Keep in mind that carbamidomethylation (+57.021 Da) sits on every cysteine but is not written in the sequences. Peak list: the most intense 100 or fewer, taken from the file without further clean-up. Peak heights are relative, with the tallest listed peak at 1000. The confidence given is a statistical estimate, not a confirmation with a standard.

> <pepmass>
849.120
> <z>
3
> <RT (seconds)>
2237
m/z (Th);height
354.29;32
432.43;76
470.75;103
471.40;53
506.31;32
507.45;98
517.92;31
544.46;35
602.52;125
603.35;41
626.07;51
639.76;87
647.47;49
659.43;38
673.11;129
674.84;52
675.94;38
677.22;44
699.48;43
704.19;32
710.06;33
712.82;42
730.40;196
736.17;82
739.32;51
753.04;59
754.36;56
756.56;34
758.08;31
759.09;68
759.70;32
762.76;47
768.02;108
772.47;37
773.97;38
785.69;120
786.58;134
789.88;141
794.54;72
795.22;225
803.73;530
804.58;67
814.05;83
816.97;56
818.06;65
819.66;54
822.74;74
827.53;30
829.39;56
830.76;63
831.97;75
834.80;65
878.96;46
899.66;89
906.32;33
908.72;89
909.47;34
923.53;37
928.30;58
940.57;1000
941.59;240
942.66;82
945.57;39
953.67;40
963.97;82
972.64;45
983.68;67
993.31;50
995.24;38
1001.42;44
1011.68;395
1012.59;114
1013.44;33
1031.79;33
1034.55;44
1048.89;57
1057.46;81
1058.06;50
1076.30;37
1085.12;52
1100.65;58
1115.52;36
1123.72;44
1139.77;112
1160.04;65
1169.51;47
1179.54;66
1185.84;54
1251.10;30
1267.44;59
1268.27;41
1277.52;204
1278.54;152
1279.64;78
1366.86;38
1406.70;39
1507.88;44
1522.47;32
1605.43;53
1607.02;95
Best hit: VKENFYGGNGIVGAQAPLGAGLAWR - confident, 99%
Molecular formula: C116H177N33O32 | From protein: pyruvate dehydrogenase (acetyl-transferring) (Tb10.389.0890, Q388X3) | Location: 144-168 | Taxon: Trypanosoma brucei | Order not fixed by the main ion series: V1-N4, F5-I11, G13-A14, P17-L18, G19-A20, G21-L22, A23-R25
Labelled peaks: 470.75 y9++ | 471.40 b4 | 602.52 y5 | 603.35 y5 iso1 | 639.76 b12++ | 730.40 y7 | 768.02 b15++ | 803.73 b16++ | 899.66 b18-H2O++ | 908.72 b18++ | 940.57 y9 | 941.59 y9 iso1 | 972.64 b20++ | 1011.68 y10 | 1012.59 y10 iso1 | 1057.46 b22++ | 1139.77 y11 | 1179.54 b11 | 1366.86 y14 | 1406.70 b14

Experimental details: The sample material stems from Trypanosoma brucei. The sample: material: cell lysate; treatment: affinity pull-down with TbUMSBP2 bait; extract: high-salt eluate, SDS-PAGE gel band, tryptic digest. Digestion: trypsin. Data were collected with CID fragmentation on LTQ Orbitrap. MS2 resolution: low (0.5 m/z tolerance).